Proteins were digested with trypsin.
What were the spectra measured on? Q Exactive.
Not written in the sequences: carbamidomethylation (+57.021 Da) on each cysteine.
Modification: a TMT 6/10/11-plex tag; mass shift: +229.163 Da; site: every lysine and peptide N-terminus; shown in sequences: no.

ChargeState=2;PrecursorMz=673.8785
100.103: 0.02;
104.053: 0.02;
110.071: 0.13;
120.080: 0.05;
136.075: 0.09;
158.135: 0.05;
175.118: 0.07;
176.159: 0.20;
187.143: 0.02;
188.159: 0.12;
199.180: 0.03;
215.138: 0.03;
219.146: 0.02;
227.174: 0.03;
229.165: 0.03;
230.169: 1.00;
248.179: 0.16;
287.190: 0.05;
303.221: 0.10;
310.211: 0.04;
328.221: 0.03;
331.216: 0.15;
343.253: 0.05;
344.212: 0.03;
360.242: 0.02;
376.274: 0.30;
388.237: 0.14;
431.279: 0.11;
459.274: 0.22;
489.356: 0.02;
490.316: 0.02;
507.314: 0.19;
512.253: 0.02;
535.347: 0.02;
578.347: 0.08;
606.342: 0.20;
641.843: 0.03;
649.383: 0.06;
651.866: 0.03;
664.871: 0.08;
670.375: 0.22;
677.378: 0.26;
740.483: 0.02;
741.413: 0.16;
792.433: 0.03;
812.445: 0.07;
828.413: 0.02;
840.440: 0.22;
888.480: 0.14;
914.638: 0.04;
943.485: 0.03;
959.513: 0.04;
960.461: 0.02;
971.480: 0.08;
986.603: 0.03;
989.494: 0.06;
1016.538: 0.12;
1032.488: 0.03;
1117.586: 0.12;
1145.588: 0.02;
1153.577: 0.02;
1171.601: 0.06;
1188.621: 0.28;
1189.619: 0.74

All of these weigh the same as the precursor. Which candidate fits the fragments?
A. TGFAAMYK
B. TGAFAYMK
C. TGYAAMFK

TGAFAYMK, labeled B.

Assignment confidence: firm
Fragment ions: 376.274: y1+ | 507.314: y2+ | 670.375: y3+ | 741.413: y4+ | 888.480: y5+ | 959.513: y6+ | 1016.538: y7+ | 331.216: b1+ | 388.237: b2+ | 459.274: b3+ | 606.342: b4+ | 677.378: b5+ | 840.440: b6+ | 971.480: b7+ | 303.221: a1+ | 360.242: a2+ | 431.279: a3+ | 578.347: a4+ | 649.383: a5+ | 812.445: a6+ | 943.485: a7+ | 664.871: precursor-H2O++ | 104.053: immonium M | 120.080: immonium F | 136.075: immonium Y | 230.169: cleaved tag